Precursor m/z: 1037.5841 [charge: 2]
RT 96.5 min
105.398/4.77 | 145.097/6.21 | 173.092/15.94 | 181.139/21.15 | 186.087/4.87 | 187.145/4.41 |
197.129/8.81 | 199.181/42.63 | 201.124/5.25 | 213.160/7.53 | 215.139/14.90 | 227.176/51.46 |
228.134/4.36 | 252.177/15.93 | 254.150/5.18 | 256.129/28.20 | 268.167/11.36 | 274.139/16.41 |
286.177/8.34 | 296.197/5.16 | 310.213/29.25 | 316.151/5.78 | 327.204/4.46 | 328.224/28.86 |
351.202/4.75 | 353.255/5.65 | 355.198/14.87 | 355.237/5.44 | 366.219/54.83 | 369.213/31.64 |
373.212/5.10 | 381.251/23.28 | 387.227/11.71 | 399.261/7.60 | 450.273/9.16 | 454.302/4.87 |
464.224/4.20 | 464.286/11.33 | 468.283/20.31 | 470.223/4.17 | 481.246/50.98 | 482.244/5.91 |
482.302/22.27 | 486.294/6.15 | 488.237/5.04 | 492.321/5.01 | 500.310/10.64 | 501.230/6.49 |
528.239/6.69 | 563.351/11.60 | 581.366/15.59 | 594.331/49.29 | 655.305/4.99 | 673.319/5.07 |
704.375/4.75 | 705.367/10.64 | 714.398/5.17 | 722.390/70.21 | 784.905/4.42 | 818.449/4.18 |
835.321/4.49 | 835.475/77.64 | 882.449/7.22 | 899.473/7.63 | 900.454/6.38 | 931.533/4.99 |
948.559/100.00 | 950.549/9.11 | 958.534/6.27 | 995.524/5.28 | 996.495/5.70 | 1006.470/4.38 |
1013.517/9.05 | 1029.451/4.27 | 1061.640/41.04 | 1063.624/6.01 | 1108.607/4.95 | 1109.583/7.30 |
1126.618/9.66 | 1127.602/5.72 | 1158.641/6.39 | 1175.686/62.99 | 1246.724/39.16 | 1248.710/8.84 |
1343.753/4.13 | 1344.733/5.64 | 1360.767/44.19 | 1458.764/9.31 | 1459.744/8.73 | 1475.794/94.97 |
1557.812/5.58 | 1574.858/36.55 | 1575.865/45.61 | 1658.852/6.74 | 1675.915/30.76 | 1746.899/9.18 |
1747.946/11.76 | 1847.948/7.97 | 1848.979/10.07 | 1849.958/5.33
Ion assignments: 145.10 is internal TA-CO, 173.09 is internal TA, 181.14 is y1+, 186.09 is internal NA, 187.15 is internal LT-CO, 197.13 is internal LT-H2O, 199.18 is a2+, 201.12 is internal TV, 215.14 is internal LT, 227.18 is b2+, 228.13 is internal NI, 252.18 is y2+, 256.13 is internal TAT-H2O, 268.17 is internal LTA-H2O, 274.14 is internal TAT, 286.18 is internal LTA, 310.21 is b3-H2O+, 316.15 is internal TVD, 328.22 is b3+, 355.24 is internal LLQ, 366.22 is y3+, 373.21 is internal TATV, 381.25 is b4-H2O+, 387.23 is internal LTAT, 399.26 is b4+, 454.30 is internal NILL, 464.22 is y4-NH3+, 481.25 is y4+, 482.30 is b5-H2O+, 500.31 is b5+, 581.37 is b6-H2O+, 594.33 is y5+, 704.38 is y6-H2O+, 705.37 is y6-NH3+, 714.40 is b7+, 722.39 is y6+, 818.45 is y7-NH3+, 835.48 is y7+, 931.53 is y8-NH3+, 948.56 is y8+, 995.52 is b10-H2O+, 996.50 is b10-NH3+, 1061.64 is y9+, 1108.61 is b11-H2O+, 1109.58 is b11-NH3+, 1126.62 is b11+, 1175.69 is y10+, 1246.72 is y11+, 1360.77 is y12+, 1458.76 is y13-NH3+, 1475.79 is y13+, 1574.86 is y14+, 1575.87 is y14+ M+1, 1675.92 is y15+
Best hit: ILTATVDNANILLQIDNAR[Label:13C(6)]
Conf.: 0.99
Intensity explained: 79%
Cleavages seen: 17 of 18
Protein match: Keratin, type I cytoskeletal 17 (KRT17, Q04695)
Position in protein: 145-163
Protein's organism: Homo sapiens
Precursor neutral mass: 2073.154 Da
Residues whose order the peaks leave open: none

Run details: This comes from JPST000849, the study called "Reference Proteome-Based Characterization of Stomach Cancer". The sample is from Homo sapiens. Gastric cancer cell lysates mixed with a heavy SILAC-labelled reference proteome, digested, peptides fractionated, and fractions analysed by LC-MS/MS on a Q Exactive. Experimental condition: strain: SNU-1; material: cells; health: stomach cancer; fraction: fraction 7. Cleaved with trypsin. For these measurements the instrument was Q Exactive and fragmentation was done by HCD.